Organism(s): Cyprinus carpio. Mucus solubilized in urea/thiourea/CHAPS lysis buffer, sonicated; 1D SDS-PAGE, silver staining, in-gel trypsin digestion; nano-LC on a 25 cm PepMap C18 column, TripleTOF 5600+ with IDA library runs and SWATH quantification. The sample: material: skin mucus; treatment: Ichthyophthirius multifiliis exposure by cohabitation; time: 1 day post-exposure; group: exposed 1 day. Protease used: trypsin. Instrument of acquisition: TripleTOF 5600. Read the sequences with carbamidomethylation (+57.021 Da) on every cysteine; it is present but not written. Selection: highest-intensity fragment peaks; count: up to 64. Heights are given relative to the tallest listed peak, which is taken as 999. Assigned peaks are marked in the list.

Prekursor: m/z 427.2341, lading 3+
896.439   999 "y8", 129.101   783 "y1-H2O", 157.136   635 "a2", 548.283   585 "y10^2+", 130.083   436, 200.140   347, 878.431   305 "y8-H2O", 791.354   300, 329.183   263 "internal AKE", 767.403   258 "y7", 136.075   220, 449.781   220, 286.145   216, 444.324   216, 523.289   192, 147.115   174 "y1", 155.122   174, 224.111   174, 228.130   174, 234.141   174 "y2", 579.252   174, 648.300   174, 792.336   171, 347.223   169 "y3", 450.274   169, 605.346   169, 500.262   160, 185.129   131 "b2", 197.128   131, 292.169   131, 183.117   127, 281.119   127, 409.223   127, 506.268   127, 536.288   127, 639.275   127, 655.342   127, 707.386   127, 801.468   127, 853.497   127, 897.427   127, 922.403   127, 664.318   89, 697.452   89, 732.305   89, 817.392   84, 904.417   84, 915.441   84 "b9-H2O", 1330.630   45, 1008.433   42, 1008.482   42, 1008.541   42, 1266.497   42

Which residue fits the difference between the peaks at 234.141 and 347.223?
The residue matching the gap of 113.082 is leucine or isoleucine (L/I), residue mass 113.084.

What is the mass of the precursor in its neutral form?
The expression (m/z − 1.00728) × 3 evaluates to 1278.680 Da.

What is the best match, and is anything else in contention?
AIAKEGFDTISK (0.99)